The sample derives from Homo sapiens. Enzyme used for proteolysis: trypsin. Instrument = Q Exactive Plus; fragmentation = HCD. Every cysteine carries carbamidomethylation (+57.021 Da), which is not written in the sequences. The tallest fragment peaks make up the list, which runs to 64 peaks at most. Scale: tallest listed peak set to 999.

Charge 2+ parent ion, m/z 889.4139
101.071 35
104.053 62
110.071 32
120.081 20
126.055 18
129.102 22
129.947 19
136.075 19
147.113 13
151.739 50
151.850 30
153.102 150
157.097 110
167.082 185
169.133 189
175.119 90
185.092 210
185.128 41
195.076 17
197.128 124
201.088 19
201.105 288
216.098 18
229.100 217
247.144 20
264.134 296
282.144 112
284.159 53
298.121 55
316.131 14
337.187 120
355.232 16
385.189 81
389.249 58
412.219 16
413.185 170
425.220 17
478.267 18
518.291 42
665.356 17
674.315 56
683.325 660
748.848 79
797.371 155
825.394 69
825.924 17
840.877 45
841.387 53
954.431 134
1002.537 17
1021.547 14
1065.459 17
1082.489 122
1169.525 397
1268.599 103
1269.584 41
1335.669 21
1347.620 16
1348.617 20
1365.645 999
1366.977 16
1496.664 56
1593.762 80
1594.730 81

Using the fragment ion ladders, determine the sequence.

For the precursor at m/z 889.4139 in charge state 2+, the neutral mass is 1776.813 Da.

The y ions, taken from the C-terminus, build up from water plus a proton (19.018):
y1 175.119: +156.101 = R
y3 389.249: +214.130 = a gap that may be L/I + T (this step gives no order)
y4 518.291: +129.042 = E
y5 665.356: +147.065 = F
y6 825.394: +160.038 = C(+57.02)
y7 954.431: +129.037 = E
y8 1082.489: +128.058 = Q
y9 1169.525: +87.036 = S
y10 1268.599: +99.074 = V
y11 1365.645: +97.046 = P
Interval from the last y ion to the full peptide (MH+): 412.18 = a gap that this step does not resolve

The b series is read from the N-terminus and starts from a proton (1.007):
b2 185.092: +184.085 = a gap that may be P + S (this step gives no order)
b3 282.144: +97.052 = P
b4 413.185: +131.041 = M

Combined: <gap 184.085>PMPVSQECFE<gap 214.130>R. These steps give only the mass of each gap.

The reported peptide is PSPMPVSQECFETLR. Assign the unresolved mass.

PS accounts for the 184.085 gap (calc. 184.085).
TL accounts for the 214.130 gap (calc. 214.132).
Peptide mass: 1776.817 Da (calculated).

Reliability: high
Matched peaks: 1365.65 [y11+], 683.33 [y11++], 1169.53 [y9+], 264.13 [b3-H2O+], 201.11 [internal PM-CO], 229.10 [internal PM], 185.09 [b2+], 169.13 [internal PV-CO], 167.08 [b2-H2O+], 413.19 [b4+], 797.37 [y13++], 954.43 [y7+], 197.13 [internal PV], 1082.49 [y8+], 282.14 [b3+], 157.10 [a2+], 1268.60 [y10+], 175.12 [y1+], 385.19 [a4+], 748.85 [y12++], 825.39 [y6+], 104.05 [imm. M], 389.25 [y3+], 674.32 [y11-H2O++], 1496.66 [y12+], 298.12 [internal SPM-H2O], 284.16 [internal PVS], 840.88 [y14++], 518.29 [y4+], 101.07 [imm. Q], 1348.62 [y11-NH3+], 120.08 [imm. F], 216.10 [internal SQ], 665.36 [y5+], 1065.46 [y8-NH3+], 425.22 [internal PMPV], 412.22 [internal PVSQ], 1347.62 [y11-H2O+], 316.13 [internal SPM]